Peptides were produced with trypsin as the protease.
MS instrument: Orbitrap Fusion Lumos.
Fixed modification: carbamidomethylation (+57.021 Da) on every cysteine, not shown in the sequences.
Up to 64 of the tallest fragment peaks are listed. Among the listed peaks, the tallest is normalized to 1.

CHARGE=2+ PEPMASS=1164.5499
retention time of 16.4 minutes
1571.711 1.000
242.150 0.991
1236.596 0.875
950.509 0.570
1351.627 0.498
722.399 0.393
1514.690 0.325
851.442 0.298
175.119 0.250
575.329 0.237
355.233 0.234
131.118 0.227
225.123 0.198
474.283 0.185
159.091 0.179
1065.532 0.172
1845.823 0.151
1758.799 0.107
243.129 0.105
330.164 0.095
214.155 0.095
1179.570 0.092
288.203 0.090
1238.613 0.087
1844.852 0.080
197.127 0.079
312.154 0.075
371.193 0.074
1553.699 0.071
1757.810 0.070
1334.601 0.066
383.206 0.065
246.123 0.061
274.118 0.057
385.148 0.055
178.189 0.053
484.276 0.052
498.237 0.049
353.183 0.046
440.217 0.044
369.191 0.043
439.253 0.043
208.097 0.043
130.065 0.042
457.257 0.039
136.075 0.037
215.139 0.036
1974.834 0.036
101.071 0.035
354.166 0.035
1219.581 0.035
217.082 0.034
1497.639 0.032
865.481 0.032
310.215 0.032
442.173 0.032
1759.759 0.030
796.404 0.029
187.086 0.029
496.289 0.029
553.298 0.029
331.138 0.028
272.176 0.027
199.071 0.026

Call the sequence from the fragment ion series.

The precursor at m/z 1164.5499 with charge 2+ has a neutral mass of 2327.085 Da.

y series from the C-terminal end, starting value H2O + H+ (19.018):
y1 175.119: +156.101 = R
y2 288.203: +113.084 = L/I
y3 474.283: +186.080 = W
y4 575.329: +101.046 = T
y5 722.399: +147.070 = F
y6 851.442: +129.043 = E
y7 950.509: +99.067 = V
y8 1065.532: +115.023 = D
y9 1179.570: +114.038 = N
y10 1236.596: +57.026 = G
y11 1351.627: +115.031 = D
y12 1514.690: +163.063 = Y
y13 1571.711: +57.021 = G
Intact peptide (MH+) less the final y ion: 756.38 = a gap, not read here

b series, N-terminal residue first, counted from a proton (1.007):
b2 242.150: +241.143 = a gap consistent with L/I + Q
b3 355.233: +113.083 = L/I
b4 484.276: +129.043 = E

Across the two ladders, b 484.276 to the complement of y 1571.711: 273.11 = a gap consistent with C(+57.02) + L/I, or S + W

What the steps support is <241.143>LE<273.11>GYDGNDVEFTWLR; they leave the rest open. Each L may be isoleucine.

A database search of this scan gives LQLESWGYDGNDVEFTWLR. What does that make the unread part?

241.143 Da is LQ, whose residues add up to 241.143.
273.11 Da is SW, whose residues add up to 273.111.
The whole peptide comes to 2327.086 Da, against 2327.085 measured.

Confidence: 99%
Peaks accounted for: 175.119 is y1, 288.203 is y2, 474.283 is y3, 575.329 is y4, 722.399 is y5, 851.442 is y6, 950.509 is y7, 1065.532 is y8, 1179.570 is y9, 1236.596 is y10, 1351.627 is y11, 1514.690 is y12, 1571.711 is y13, 242.150 is b2, 355.233 is b3, 484.276 is b4, 457.257 is y3-NH3, 1219.581 is y10-NH3, 1334.601 is y11-NH3, 1553.699 is y13-H2O, 225.123 is b2-NH3, 553.298 is b5-H2O, 796.404 is b7-H2O, 214.155 is a2, 199.071 is internal-ES-H2O, 217.082 is internal-ES, 246.123 is internal-SW-CO, 274.118 is internal-SW, 312.154 is internal-LES-H2O, 330.164 is internal-LES, 331.138 is internal-SWG, 353.183 is internal-QLE-H2O, 371.193 is internal-QLE, 101.071 is immonium Q, 136.075 is immonium Y, 159.091 is immonium W